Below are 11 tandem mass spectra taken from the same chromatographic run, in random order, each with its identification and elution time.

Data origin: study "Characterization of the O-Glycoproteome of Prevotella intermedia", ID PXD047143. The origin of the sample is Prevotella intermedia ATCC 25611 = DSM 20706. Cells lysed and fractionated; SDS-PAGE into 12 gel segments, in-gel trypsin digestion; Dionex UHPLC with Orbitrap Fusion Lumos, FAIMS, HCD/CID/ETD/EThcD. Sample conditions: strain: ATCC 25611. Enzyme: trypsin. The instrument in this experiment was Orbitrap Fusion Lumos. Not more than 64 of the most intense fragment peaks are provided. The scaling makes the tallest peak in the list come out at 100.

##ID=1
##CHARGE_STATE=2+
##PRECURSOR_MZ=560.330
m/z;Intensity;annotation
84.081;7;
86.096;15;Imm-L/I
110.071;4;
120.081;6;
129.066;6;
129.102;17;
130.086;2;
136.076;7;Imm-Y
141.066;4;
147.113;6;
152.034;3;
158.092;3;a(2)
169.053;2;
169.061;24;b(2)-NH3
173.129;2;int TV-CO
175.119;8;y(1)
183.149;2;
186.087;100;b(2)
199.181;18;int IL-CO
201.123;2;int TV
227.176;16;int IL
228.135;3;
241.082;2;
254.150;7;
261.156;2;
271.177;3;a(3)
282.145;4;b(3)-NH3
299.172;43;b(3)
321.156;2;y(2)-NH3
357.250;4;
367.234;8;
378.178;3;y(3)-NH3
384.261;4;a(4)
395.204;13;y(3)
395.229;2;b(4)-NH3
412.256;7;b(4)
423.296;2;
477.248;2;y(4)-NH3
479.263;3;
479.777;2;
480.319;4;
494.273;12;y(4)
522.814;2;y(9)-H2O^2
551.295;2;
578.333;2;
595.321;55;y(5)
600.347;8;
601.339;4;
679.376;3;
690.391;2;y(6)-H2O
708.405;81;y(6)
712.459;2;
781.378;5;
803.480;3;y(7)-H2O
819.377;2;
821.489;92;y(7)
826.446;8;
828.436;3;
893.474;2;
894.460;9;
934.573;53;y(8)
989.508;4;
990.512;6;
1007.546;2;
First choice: GQILLTVGYR
Match probability: 0.99
Elution time: 37.6 minutes

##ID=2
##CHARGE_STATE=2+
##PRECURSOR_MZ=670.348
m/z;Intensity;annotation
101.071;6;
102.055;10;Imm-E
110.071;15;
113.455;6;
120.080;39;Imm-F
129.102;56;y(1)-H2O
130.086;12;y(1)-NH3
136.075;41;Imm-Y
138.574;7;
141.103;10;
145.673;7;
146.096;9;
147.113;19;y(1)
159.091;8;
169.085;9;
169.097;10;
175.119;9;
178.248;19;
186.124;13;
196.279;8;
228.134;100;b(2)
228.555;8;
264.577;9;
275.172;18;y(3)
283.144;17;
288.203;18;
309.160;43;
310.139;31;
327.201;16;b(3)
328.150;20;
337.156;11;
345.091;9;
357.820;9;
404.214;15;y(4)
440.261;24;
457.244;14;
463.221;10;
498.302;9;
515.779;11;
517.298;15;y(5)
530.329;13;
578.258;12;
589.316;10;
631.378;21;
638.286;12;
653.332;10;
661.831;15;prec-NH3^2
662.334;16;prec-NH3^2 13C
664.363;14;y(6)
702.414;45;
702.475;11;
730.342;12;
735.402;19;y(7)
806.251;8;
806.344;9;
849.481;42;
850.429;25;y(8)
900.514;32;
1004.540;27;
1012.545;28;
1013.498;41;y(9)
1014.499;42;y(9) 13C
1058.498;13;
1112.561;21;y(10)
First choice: INVYDAFIEGAK
Match probability: 0.99
Elution time: 44.8 minutes

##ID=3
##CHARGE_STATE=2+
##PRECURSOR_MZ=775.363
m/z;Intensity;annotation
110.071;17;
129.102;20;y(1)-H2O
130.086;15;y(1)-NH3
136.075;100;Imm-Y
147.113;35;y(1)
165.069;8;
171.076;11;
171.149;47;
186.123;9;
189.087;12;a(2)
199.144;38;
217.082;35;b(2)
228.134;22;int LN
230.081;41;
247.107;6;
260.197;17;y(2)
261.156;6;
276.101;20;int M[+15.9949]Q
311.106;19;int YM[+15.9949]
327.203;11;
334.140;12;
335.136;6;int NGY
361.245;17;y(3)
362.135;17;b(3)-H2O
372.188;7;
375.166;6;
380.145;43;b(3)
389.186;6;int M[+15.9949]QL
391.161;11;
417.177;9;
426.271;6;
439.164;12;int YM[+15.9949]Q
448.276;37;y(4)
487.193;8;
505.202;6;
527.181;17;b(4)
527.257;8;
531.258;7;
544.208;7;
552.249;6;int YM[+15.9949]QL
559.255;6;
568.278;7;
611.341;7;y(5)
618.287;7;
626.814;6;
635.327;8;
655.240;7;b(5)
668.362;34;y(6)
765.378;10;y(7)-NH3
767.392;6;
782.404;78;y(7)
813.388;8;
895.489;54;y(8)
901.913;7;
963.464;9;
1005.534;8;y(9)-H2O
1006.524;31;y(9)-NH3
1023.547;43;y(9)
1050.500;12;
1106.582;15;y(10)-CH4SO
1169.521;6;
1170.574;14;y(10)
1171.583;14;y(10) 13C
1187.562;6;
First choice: TDYM[+15.9949]QLNGYSTIK
Match probability: 0.99
Elution time: 32.4 minutes

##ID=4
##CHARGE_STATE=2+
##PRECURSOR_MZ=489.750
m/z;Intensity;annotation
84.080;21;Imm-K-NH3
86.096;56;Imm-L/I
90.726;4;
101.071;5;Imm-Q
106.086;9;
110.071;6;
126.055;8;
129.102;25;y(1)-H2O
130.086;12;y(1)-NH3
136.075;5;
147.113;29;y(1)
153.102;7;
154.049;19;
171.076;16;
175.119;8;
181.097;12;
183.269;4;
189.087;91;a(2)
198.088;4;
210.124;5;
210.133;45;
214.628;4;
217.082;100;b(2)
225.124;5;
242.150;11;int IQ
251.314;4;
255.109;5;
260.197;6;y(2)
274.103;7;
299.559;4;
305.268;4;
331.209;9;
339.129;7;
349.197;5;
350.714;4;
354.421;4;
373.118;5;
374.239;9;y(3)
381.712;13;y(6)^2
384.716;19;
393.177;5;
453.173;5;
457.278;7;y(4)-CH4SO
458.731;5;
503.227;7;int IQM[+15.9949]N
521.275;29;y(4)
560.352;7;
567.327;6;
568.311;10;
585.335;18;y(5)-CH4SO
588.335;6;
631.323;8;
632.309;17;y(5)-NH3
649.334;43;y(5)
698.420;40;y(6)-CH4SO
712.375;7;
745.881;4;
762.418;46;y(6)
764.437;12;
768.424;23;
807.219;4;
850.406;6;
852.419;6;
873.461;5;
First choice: SEIQM[+15.9949]NIK
Match probability: 0.99
Elution time: 21.2 minutes

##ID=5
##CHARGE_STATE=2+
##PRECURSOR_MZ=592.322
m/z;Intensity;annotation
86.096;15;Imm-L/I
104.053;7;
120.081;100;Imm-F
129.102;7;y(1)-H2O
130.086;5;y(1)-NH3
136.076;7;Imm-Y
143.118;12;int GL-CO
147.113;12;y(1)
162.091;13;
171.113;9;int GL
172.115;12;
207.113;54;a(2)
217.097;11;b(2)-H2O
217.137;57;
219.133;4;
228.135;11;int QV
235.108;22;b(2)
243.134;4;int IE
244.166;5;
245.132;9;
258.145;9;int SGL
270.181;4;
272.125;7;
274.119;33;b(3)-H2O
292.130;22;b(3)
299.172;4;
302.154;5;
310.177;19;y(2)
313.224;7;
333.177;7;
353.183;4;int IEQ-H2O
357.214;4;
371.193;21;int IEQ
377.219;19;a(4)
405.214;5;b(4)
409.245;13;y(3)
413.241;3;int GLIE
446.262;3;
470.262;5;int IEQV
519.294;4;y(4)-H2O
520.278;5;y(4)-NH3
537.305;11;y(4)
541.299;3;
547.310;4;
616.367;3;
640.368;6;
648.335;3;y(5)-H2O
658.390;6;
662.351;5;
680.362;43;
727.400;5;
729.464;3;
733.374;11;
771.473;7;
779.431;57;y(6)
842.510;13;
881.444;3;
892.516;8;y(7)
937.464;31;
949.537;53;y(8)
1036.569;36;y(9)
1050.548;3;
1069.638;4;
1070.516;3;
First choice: FSGLIEQVYK
Match probability: 0.99
Probable second peptide in the scan: MIGFGETIADK [z=2] - b(2) 245.13, b(3) 302.15, y(3) 333.18, y(4) 446.26, y(5) 547.31, y(7) 733.37, y(9) 937.46, y(10) 1050.55
Elution time: 37.2 minutes

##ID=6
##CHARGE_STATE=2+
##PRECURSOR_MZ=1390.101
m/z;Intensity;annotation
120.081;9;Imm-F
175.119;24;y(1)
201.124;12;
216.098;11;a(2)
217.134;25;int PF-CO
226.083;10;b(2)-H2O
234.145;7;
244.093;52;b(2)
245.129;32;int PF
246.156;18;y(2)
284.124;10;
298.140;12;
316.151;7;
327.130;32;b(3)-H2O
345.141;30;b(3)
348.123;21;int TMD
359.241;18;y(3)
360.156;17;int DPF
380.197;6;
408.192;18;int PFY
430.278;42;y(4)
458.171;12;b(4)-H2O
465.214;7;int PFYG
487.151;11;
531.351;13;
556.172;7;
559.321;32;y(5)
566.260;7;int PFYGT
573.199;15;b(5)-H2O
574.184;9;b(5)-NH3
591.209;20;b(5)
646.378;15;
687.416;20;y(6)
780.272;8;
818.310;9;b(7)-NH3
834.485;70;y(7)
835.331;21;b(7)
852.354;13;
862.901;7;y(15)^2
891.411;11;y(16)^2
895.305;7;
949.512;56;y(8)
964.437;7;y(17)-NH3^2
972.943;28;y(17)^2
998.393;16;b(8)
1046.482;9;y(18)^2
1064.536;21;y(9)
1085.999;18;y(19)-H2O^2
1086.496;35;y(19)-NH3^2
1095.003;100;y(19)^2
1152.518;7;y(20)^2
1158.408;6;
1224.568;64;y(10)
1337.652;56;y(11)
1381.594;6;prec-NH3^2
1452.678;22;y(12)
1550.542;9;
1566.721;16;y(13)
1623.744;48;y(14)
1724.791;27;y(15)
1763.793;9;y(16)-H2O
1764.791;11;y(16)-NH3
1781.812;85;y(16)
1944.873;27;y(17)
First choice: NETMDPFYGTGNDIC[+57.0215]DDFKEALAR
Match probability: 0.99
Elution time: 49.1 minutes

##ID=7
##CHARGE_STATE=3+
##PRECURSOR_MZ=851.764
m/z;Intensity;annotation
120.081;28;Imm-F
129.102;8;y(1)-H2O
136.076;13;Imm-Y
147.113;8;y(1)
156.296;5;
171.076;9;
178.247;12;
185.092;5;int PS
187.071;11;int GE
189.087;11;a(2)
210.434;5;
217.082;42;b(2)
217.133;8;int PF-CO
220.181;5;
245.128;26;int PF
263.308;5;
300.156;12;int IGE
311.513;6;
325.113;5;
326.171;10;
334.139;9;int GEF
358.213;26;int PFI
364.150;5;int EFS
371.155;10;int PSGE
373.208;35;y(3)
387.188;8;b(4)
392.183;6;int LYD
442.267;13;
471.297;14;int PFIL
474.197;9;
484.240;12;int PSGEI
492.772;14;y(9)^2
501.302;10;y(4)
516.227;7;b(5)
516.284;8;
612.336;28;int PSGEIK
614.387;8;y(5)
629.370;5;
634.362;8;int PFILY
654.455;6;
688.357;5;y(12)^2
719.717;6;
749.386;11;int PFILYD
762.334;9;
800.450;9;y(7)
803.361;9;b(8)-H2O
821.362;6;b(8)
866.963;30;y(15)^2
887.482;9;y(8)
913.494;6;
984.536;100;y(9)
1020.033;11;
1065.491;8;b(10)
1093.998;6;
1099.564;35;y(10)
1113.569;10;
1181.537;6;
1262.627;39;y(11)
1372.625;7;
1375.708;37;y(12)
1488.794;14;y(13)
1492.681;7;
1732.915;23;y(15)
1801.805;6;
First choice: TDIGEFSAPFILYDPSGEIKPEK
Match probability: 0.99
Elution time: 50.7 minutes

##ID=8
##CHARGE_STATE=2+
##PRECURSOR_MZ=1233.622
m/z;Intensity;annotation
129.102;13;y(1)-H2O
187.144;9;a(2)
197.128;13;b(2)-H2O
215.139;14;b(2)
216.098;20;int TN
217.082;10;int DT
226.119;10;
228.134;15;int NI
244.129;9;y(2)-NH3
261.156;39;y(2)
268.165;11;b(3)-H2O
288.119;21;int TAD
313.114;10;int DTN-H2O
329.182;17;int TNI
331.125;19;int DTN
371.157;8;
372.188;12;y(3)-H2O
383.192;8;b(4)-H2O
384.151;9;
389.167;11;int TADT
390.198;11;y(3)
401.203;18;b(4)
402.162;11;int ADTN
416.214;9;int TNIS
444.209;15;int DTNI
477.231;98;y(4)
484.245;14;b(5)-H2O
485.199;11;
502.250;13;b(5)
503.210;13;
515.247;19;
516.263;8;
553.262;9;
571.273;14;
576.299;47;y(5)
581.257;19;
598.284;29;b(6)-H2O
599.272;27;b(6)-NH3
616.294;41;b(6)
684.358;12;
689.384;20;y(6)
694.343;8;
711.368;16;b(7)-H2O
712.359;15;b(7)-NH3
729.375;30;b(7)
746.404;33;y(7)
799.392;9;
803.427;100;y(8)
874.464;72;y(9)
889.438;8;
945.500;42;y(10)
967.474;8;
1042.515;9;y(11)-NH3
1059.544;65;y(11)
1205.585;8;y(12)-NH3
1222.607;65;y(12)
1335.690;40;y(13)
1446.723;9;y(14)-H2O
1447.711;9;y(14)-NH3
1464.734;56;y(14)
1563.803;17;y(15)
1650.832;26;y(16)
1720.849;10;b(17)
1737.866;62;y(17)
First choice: LTADTNISSVELYNAAGGLVSENK
Match probability: 0.99
Elution time: 47.2 minutes

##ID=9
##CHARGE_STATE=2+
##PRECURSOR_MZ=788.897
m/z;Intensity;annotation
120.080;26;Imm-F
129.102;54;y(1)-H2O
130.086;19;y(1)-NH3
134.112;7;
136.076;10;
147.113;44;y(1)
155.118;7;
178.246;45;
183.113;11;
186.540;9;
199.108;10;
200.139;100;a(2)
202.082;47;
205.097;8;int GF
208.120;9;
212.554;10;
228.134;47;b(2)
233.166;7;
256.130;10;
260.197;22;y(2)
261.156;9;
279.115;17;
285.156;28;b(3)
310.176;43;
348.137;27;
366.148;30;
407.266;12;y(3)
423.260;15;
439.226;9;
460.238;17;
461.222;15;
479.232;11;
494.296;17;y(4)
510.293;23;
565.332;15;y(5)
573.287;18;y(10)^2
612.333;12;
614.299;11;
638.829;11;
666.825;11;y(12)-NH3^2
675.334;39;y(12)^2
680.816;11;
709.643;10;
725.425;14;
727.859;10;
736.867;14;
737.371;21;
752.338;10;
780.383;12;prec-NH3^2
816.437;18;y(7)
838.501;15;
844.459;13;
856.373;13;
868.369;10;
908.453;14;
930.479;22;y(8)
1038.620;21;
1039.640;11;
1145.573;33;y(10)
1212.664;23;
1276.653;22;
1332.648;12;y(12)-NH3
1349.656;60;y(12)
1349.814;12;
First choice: NIGFSQNHNASFLK
Match probability: 0.99
Elution time: 30.6 minutes

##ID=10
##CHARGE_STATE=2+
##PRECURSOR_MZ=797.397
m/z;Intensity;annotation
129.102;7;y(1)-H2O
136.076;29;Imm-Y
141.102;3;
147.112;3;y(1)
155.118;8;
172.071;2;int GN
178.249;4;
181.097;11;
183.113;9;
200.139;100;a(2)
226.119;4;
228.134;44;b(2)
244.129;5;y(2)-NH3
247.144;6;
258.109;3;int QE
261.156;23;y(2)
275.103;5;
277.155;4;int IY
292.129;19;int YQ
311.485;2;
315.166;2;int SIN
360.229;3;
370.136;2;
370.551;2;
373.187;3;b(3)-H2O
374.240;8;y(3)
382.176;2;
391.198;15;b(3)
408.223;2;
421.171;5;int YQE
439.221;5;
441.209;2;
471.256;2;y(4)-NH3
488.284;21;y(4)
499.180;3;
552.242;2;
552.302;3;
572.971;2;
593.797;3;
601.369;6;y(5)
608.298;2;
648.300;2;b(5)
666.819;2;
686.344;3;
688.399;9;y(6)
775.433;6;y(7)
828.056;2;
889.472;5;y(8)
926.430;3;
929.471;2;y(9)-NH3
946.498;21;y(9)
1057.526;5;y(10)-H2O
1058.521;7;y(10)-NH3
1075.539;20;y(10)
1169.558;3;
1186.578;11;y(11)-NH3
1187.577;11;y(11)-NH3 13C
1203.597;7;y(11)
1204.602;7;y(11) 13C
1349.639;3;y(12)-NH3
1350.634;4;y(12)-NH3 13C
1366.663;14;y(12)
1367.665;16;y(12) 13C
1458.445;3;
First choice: NIYQEGNSSININK
Match probability: 0.99
Elution time: 29.4 minutes

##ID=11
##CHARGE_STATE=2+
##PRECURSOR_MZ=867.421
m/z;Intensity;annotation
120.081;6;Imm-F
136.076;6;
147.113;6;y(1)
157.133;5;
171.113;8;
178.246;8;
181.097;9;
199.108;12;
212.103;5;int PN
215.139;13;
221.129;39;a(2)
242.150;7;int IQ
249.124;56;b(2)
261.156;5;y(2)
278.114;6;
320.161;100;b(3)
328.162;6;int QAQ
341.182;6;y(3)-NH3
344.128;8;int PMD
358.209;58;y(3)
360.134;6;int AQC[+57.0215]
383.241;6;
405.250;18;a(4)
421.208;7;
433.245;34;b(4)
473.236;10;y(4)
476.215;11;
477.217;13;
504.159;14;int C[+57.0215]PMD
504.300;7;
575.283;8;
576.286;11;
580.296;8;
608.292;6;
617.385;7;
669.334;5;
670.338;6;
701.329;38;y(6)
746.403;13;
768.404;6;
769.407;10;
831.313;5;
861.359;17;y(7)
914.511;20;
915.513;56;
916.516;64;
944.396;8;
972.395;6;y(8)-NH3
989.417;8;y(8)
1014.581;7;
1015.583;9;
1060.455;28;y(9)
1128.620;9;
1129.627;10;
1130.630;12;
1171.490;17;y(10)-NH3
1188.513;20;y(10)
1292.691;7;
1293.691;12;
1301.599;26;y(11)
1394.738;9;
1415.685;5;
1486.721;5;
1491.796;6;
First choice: TFAIIQAQC[+57.0215]PMDPNK
Match probability: 0.99
Elution time: 39.7 minutes